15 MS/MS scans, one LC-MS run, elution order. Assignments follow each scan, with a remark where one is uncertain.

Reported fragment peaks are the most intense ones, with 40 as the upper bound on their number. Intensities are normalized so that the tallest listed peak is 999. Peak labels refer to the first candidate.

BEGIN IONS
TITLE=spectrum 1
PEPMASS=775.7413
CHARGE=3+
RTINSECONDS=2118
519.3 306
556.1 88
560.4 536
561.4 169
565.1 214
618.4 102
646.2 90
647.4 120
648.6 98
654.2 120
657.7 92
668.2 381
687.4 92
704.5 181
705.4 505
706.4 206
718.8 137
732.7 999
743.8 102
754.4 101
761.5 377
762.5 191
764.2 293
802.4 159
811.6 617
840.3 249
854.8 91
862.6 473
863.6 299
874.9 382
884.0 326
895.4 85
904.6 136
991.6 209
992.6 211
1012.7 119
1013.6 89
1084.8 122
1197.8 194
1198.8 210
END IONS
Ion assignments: b3 at 519.3, y3 at 560.4, y3 isotope at 561.4, y9^2 at 565.1, b4 at 618.4, y4 at 647.4, y11^2 at 657.7, b11^2 at 668.2, b5-18 or y5-17 at 687.4, y5 at 704.5, b5 at 705.4, b5 isotope at 706.4, b12^2 at 732.7, y6 at 761.5, b15^2 at 840.3, y15^2 at 854.8, y7 at 862.6, y7 isotope at 863.6, y8 at 991.6, b8 at 1012.7, b8 isotope at 1013.6, b10 at 1197.8
Putative peptide: (tmt)-SSDVSPPLGQHETGGSPSK(tmt)
Conf.: very strong
Not ruled out: none
Precursor error: +0.3 ppm | Backbone bonds with an ion: 11 of 18 | Neutral mass: 2324.202 Da

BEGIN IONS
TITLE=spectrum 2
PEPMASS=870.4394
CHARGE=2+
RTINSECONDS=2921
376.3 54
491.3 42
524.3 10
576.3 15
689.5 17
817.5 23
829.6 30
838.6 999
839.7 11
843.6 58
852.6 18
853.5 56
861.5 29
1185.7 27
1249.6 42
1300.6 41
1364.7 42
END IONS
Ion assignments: y1 at 376.3, y2 at 491.3, b3 at 576.3, b4 at 689.5, b5 at 817.5, precursor-18^2 at 861.5, b9 at 1249.6, b10 at 1364.7
Putative peptide: (tmt)-GC(cam)EIQGM(ox)LDDK(tmt)
Conf.: strong
Not ruled out: none
Precursor error: +0.4 ppm | Backbone bonds with an ion: 5 of 10 | Neutral mass: 1738.864 Da

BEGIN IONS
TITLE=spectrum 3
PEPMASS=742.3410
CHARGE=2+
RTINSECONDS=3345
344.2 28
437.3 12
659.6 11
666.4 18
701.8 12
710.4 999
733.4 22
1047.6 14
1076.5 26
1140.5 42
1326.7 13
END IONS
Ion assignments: b1 at 344.2, y3 at 437.3, precursor-18^2 at 733.4, b7 at 1047.6, y9 at 1140.5
Putative peptide: (tmt)-NPAM(ox)MQEMMR
Conf.: moderate
Not ruled out: (tmt)-NPAMM(ox)QEMMR (very weak)
Neutral mass: 1482.667 Da

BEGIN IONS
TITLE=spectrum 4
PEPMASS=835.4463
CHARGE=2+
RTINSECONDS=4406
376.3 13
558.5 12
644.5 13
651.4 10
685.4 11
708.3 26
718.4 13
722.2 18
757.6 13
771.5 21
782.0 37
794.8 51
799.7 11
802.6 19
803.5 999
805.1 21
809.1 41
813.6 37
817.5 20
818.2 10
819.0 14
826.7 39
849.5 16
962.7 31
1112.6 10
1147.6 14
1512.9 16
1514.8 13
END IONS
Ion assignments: y1 at 376.3, y3 at 651.4, y4 at 708.3, y5-18 at 803.5, precursor-18^2 at 826.7, b5 at 849.5, b6 at 962.7, b8 at 1147.6
Putative peptide: (tmt)-TLNC(cam)MIGQM(ox)K(tmt)
Conf.: strong
Not ruled out: none
Precursor error: +0.8 ppm | Backbone bonds with an ion: 5 of 9 | Neutral mass: 1668.878 Da

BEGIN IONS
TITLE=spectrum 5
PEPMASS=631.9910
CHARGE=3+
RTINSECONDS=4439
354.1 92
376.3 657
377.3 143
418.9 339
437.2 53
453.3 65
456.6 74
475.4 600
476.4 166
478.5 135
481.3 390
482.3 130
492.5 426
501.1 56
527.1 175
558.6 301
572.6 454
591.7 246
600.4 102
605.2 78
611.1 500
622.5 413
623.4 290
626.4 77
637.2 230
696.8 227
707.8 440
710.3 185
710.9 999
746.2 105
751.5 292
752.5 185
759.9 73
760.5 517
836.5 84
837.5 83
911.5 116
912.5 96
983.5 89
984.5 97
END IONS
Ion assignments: b4^2 at 354.1, y1 at 376.3, y1 isotope at 377.3, b5^2 at 418.9, a2 at 453.3, y5^2 at 456.6, y2 at 475.4, y2 isotope at 476.4, b2 at 481.3, b2 isotope at 482.3, b6^2 at 492.5, b7^2 at 572.6, y3 at 622.5, precursor-18^3 at 626.4, b8^2 at 637.2, y9^2 at 707.8, b9^2 at 710.3, y4 at 751.5, y4 isotope at 752.5, b10^2 at 759.9, b5 at 836.5, y5 at 911.5, b6 at 983.5
Putative peptide: (tmt)-NHPEEFC(cam)EFVK(tmt)
Conf.: very strong
Not ruled out: none
Precursor error: +0.8 ppm | Backbone bonds with an ion: 8 of 10 | Neutral mass: 1892.951 Da

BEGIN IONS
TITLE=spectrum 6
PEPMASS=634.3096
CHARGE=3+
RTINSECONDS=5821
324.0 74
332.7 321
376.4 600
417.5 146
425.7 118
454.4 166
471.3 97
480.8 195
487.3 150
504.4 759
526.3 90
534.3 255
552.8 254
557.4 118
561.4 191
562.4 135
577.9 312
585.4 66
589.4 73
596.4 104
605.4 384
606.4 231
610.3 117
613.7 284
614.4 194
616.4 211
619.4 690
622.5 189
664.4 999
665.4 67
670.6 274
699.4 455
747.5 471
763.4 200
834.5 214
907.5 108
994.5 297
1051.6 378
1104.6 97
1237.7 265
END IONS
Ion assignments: y3^2 at 332.7, y1 at 376.4, y4^2 at 425.7, y5^2 at 454.4, y2-17 at 487.3, y2 at 504.4, b8^2 at 526.3, y6^2 at 534.3, y7^2 at 577.9, b9-18^2 at 610.3, b4 at 616.4, b9^2 at 619.4, y3 at 664.4, y3 isotope at 665.4, b10^2 at 699.4, b5 at 747.5, b11^2 at 763.4, b6 at 834.5, y5 at 907.5, b7 at 994.5, b8 at 1051.6, b9 at 1237.7
Putative peptide: (tmt)-DTGLMSC(cam)GWC(cam)QK(tmt)
Conf.: very strong
Not ruled out: none
Precursor error: +1.2 ppm | Backbone bonds with an ion: 8 of 11 | Neutral mass: 1899.907 Da

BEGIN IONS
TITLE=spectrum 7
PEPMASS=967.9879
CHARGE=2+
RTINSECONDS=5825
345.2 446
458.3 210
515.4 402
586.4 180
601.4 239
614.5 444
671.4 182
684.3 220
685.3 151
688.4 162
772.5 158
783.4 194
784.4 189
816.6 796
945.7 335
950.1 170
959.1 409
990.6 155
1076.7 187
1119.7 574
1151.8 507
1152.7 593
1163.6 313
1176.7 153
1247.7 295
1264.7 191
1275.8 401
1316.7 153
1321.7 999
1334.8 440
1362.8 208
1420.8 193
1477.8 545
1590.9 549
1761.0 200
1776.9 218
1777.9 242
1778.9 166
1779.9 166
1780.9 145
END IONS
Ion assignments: b1 at 345.2, b2 at 458.3, b3 at 515.4, a4 at 586.4, y5 at 601.4, b4 at 614.5, b5 at 671.4, y6 at 688.4, b6 at 772.5, y8 at 816.6, y9 at 945.7, precursor-18^2 at 959.1, b8 at 990.6, y10 at 1076.7, b9 at 1119.7, y11 at 1163.6, b10 at 1176.7, b11 at 1247.7, y12 at 1264.7, b12-18 at 1316.7, y13 at 1321.7, b12 at 1334.8, y14 at 1420.8, y15 at 1477.8, y16 at 1590.9, b16 at 1761.0
Putative peptide: (tmt)-DLGVGTSMEGASPLSER
Conf.: very strong
Not ruled out: none
Precursor error: -0.3 ppm | Backbone bonds with an ion: 13 of 16 | Neutral mass: 1933.961 Da

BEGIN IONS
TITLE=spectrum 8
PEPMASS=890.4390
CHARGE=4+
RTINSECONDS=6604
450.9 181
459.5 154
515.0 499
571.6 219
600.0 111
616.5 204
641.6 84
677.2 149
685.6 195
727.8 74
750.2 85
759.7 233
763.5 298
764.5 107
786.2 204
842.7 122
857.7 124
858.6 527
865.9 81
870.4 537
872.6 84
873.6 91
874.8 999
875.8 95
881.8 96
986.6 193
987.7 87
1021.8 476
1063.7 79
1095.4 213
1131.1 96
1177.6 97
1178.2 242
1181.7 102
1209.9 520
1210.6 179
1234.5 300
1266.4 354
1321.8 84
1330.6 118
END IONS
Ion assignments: b6^2 at 450.9, b7^2 at 515.0, b8^2 at 571.6, b9^2 at 600.0, b4 at 616.5, y12^2 or b11^2 at 685.6, b12^2 at 759.7, b5 at 763.5, b5 isotope at 764.5, b14^2 at 873.6, y18^2 at 1021.8, y19^2 or b18^2 at 1095.4, y22^2 at 1209.9, y23^2 at 1266.4, y24^2 at 1330.6
Putative peptide: (tmt)-TSVVFHQLGTAM(ox)PMSVEEGPEC(cam)QGPVVDRR
Conf.: strong
Not ruled out: (tmt)-TSVVFHQLGTAMPM(ox)SVEEGPEC(cam)QGPVVDRR (very weak)
Precursor error: +0.0 ppm | Backbone bonds with an ion: 8 of 29 | Neutral mass: 3557.727 Da

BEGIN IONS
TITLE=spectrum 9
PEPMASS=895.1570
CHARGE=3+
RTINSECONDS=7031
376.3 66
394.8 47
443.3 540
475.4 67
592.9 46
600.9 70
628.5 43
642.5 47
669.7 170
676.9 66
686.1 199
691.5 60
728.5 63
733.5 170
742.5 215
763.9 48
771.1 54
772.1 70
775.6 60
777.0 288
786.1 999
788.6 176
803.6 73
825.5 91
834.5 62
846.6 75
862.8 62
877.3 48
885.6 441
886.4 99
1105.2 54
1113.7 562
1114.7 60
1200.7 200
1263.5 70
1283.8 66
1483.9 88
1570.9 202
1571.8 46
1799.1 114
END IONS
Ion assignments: y1 at 376.3, y5^2 at 394.8, y6^2 at 443.3, y2 at 475.4, b9^2 at 592.9, y9^2 at 600.9, b3-18 at 628.5, b10^2 at 642.5, b11-18^2 at 676.9, b11^2 at 686.1, y4 at 691.5, b12-18^2 at 733.5, b12^2 at 742.5, b4 at 775.6, b13-18^2 at 777.0, b13^2 at 786.1, y5 at 788.6, b14-18^2 at 825.5, b14^2 at 834.5, b5 at 846.6, y6 at 885.6, y6 isotope at 886.4, b19^2 at 1105.2, y8 at 1113.7, y8 isotope at 1114.7, y9 at 1200.7, b10 at 1283.8, b12 at 1483.9, b13 at 1570.9, b13 isotope at 1571.8, b15 at 1799.1
Putative peptide: (tmt)-YRPEAPGPSVSLSPMPPSEVK(tmt)
Conf.: very strong
Not ruled out: none
Precursor error: +1.3 ppm | Backbone bonds with an ion: 13 of 20 | Neutral mass: 2682.449 Da

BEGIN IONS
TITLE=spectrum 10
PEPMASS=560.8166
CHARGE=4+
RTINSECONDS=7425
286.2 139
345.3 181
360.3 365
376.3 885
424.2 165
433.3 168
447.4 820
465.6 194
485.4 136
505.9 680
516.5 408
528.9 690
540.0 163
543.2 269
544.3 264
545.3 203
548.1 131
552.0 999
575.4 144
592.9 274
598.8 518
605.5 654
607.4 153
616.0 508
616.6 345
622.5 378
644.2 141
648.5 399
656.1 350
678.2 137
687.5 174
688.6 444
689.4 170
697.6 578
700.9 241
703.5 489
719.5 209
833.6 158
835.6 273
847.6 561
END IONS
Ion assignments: y4^2 at 345.3, y1 at 376.3, y2 at 447.4, b3 at 485.4, y7^2 at 516.5, y8^2 at 552.0, y3 at 575.4, b9^2 at 605.5, y9^2 at 616.0, b4 at 648.5, b10^2 at 656.1, y10^2 at 697.6, b11-18^2 at 703.5, b5 at 719.5, b13^2 at 833.6, b6 at 847.6
Putative peptide: (tmt)-LAAYAQYQATLQNQAK(tmt)
Conf.: very strong
Not ruled out: none
Precursor error: +0.3 ppm | Backbone bonds with an ion: 12 of 15 | Neutral mass: 2239.237 Da

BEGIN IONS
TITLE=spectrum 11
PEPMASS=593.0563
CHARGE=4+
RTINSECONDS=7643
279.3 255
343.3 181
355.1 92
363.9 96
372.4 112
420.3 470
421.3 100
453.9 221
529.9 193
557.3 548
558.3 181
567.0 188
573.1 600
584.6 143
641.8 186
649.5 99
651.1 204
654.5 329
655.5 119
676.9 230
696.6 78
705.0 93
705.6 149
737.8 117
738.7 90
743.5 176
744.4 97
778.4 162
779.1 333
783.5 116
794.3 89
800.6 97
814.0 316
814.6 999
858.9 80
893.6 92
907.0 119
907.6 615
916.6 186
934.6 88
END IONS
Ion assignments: y4^2 at 279.3, b1 at 343.3, y5^2 at 372.4, y3 at 420.3, y3 isotope at 421.3, y11^3 at 453.9, y13^3 at 529.9, y4 at 557.3, y4 isotope at 558.3, y14^3 at 573.1, b8^2 at 584.6, b4 at 654.5, b4 isotope at 655.5, b11^2 at 705.0, y12^2 at 737.8, y5 at 743.5, y5 isotope at 744.4, b12^2 at 778.4, b5 at 783.5, y13^2 at 794.3, b13^2 at 814.0, b14^2 or y15-18^2 at 907.0
Putative peptide: (tmt)-IPVDEIDRPGSFAWHMNR
Conf.: very strong
Not ruled out: none
Precursor error: +0.5 ppm | Backbone bonds with an ion: 11 of 17 | Neutral mass: 2368.196 Da

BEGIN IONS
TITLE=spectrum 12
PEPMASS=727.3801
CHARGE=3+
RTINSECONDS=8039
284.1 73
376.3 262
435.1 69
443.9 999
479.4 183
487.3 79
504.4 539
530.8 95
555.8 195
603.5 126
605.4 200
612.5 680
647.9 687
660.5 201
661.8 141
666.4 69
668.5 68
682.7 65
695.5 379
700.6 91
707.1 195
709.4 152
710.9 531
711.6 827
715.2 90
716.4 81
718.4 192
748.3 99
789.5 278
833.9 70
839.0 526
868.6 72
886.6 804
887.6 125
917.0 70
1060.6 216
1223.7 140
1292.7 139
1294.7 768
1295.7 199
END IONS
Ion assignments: y1 at 376.3, y6^2 at 443.9, y7^2 at 479.4, y2 at 504.4, b7^2 at 530.8, y3 at 603.5, b8^2 at 612.5, b9^2 at 647.9, y4 at 660.5, y5 at 789.5, b13^2 at 839.0, y6-18 at 868.6, y6 at 886.6, y6 isotope at 887.6, b7 at 1060.6, b8 at 1223.7, b9 at 1294.7, b9 isotope at 1295.7
Putative peptide: (tmt)-WVSDVDEYAPEGVQK(tmt)
Conf.: very strong
Not ruled out: none
Precursor error: -0.8 ppm | Backbone bonds with an ion: 8 of 14 | Neutral mass: 2179.118 Da

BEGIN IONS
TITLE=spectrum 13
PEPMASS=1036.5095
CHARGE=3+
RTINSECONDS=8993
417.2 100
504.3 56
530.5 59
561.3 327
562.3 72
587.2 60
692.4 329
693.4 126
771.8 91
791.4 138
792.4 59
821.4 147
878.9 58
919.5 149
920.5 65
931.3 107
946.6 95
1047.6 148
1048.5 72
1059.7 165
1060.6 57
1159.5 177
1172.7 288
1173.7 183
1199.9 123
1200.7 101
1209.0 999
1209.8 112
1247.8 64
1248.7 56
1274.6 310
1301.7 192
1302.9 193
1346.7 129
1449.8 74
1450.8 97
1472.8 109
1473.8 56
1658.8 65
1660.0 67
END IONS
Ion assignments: y4 at 417.2, y5 at 504.3, b8^2 at 530.5, y6 at 561.3, y6 isotope at 562.3, y7 at 692.4, y7 isotope at 693.4, y8 at 791.4, y8 isotope at 792.4, y9 at 919.5, y9 isotope at 920.5, b16^2 at 931.3, b7 at 946.6, y10 at 1047.6, y10 isotope at 1048.5, b8 at 1059.7, b8 isotope at 1060.6, b20^2 at 1159.5, b9 at 1172.7, b9 isotope at 1173.7, b21-18^2 at 1199.9, b21^2 at 1209.0, y12 at 1247.8, y12 isotope at 1248.7, b22^2 at 1274.6, b10 at 1301.7, b23^2 at 1302.9, y14 at 1449.8, b12 at 1472.8, b12 isotope at 1473.8, b14 at 1658.8, b14 isotope at 1660.0
Putative peptide: (tmt)-ATANTEEIIEGNSVDSSIQQVMGSGGQR
Conf.: very strong
Not ruled out: none
Precursor error: +0.9 ppm | Backbone bonds with an ion: 14 of 27 | Neutral mass: 3106.507 Da

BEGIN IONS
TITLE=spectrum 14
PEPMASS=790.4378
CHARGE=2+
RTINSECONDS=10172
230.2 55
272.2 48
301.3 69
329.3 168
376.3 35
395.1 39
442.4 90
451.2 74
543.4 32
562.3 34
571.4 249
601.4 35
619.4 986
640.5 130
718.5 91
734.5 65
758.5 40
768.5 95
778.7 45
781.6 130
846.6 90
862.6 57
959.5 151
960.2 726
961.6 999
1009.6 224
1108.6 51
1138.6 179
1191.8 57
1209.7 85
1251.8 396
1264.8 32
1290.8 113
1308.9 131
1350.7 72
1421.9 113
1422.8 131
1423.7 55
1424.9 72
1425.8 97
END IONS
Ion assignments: y2 at 272.2, a1 at 301.3, b1 at 329.3, b2 at 442.4, a3 at 543.4, b3 at 571.4, y5-18 at 601.4, y5 at 619.4, b4 at 718.5, y6 at 734.5, precursor-18^2 at 781.6, b5 at 846.6, y7 at 862.6, b6 at 961.6, y8 at 1009.6, b7 at 1108.6, y9 at 1138.6, b8-18 at 1191.8, b8 at 1209.7, y10 at 1251.8, b9-18 at 1290.8, b9 at 1308.9
Putative peptide: (tmt)-VLEFQDFTVPR
Conf.: very strong
Not ruled out: none
Precursor error: +0.1 ppm | Backbone bonds with an ion: 9 of 10 | Neutral mass: 1578.861 Da

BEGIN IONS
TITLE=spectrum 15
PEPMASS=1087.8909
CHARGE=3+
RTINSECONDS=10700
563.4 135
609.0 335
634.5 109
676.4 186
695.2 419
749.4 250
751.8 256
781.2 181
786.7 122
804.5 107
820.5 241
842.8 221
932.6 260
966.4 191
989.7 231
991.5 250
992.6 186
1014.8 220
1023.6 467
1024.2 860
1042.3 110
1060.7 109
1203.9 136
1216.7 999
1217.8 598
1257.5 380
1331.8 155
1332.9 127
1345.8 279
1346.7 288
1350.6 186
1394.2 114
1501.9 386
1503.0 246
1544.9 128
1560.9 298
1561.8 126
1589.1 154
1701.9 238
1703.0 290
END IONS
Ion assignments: y5 at 563.4, y12^2 at 609.0, y6 at 634.5, b4 at 676.4, b11^2 at 695.2, y7 at 749.4, y15^2 at 781.2, b5 at 804.5, y8 at 820.5, b14-18^2 at 842.8, b6 at 932.6, y19^2 at 966.4, b7 at 989.7, y10 at 991.5, y10 isotope at 992.6, b17-18^2 at 1014.8, b17^2 at 1023.6, a8 at 1060.7, y12 at 1216.7, y12 isotope at 1217.8, b22^2 at 1257.5, b10 at 1331.8, b10 isotope at 1332.9, y13 at 1345.8, y13 isotope at 1346.7, b24^2 at 1350.6, b12 at 1501.9, b12 isotope at 1503.0, y15 at 1560.9, y15 isotope at 1561.8, b13 at 1589.1, b14 at 1701.9, b14 isotope at 1703.0
Putative peptide: (tmt)-LSVFQQGVDQGLSLSQEPQGNADASSLTR
Conf.: very strong
Not ruled out: none
Precursor error: +1.0 ppm | Backbone bonds with an ion: 16 of 28 | Neutral mass: 3260.651 Da

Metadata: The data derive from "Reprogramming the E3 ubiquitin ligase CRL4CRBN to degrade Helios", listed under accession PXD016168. Sample organism: Homo sapiens. Recorded for this sample: run type: fraction series; strain: Jurkat; material: cells; health: T-cell acute lymphoblastic leukemia cell line; time: 4 hours; tmt channels: vehicle (DMSO) x3, ALV1 1 µM, ALV2 1 µM; fraction: 17. Protein cleavage by trypsin. Fragmentation was carried out by CID, with Orbitrap Fusion Lumos as the instrument. Low-resolution MS/MS; allow 0.5 m/z on fragment masses.